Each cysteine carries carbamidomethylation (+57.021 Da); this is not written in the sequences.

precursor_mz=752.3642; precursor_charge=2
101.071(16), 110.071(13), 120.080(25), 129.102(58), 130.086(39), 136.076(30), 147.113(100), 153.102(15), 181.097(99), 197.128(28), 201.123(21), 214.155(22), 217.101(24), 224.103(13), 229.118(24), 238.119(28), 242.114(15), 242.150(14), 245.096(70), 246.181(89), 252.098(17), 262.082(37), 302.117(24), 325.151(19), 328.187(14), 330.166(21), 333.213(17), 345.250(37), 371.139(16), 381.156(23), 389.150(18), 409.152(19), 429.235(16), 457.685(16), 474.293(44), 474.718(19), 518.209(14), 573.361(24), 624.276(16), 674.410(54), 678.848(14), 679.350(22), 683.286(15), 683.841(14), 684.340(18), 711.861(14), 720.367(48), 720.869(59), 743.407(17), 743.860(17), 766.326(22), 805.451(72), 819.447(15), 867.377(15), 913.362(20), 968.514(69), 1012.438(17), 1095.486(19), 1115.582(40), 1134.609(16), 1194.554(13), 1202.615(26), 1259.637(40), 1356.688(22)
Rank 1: M(+15.99)PGSFYMTVEVVK
Confidence: 0.99
Modified residues: oxidation on M1; Molecular formula: C68H106N14O20S2; Monoisotopic mass: 1502.7149 Da; Error: -0.7 ppm; Matched intensity: 79%; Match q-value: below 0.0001; Measured neutral mass: 1502.714 Da; Order not shown by the fragments: none
Marked peaks:
101.071(16) "?", 110.071(13) "?", 120.080(25) "immonium F", 129.102(58) "y1-18", 130.086(39) "y1-17", 136.076(30) "immonium Y", 147.113(100) "y1", 153.102(15) "?", 181.097(99) "b2-64", 197.128(28) "?", 201.123(21) "int(TV)", 214.155(22) "?", 217.101(24) "a2", 224.103(13) "int(PGS-18)", 229.118(24) "int(VE)", 238.119(28) "b3-64", 242.114(15) "int(PGS)", 242.150(14) "?", 245.096(70) "b2", 246.181(89) "y2", 252.098(17) "?", 262.082(37) "?", 302.117(24) "b3", 325.151(19) "b4-64", 328.187(14) "int(VEV)", 330.166(21) "int(TVE)", 333.213(17) "?", 345.250(37) "y3", 371.139(16) "b4-18", 381.156(23) "?", 389.150(18) "b4", 409.152(19) "?", 429.235(16) "int(TVEV)", 457.685(16) "?", 474.293(44) "y4", 474.718(19) "?", 518.209(14) "b5-18", 573.361(24) "y5", 624.276(16) "?", 674.410(54) "y6", 678.848(14) "y12^2", 679.350(22) "y12^2 iso1", 683.286(15) "int(PGSFYM)", 683.841(14) "?", 684.340(18) "?", 711.861(14) "?", 720.367(48) "precursor-64^2", 720.869(59) "precursor-64^2 iso1", 743.407(17) "?", 743.860(17) "precursor-17^2", 766.326(22) "b7-64", 805.451(72) "y7", 819.447(15) "?", 867.377(15) "b8-64", 913.362(20) "b8-18", 968.514(69) "y8", 1012.438(17) "?", 1095.486(19) "b10-64", 1115.582(40) "y9", 1134.609(16) "?", 1194.554(13) "b11-64", 1202.615(26) "y10", 1259.637(40) "y11", 1356.688(22) "y12"

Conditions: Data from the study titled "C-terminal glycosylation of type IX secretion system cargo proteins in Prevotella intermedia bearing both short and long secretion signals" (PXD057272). Species of origin: Prevotella intermedia ATCC 25611 = DSM 20706. The sample: strain: ATCC 25611; medium: brain-heart infusion and tryptic soy broth with hemin, vitamin K and cysteine; time: 24 h growth. The protein sample was treated with trypsin for digestion. The mass spectrometer was Orbitrap Fusion Lumos.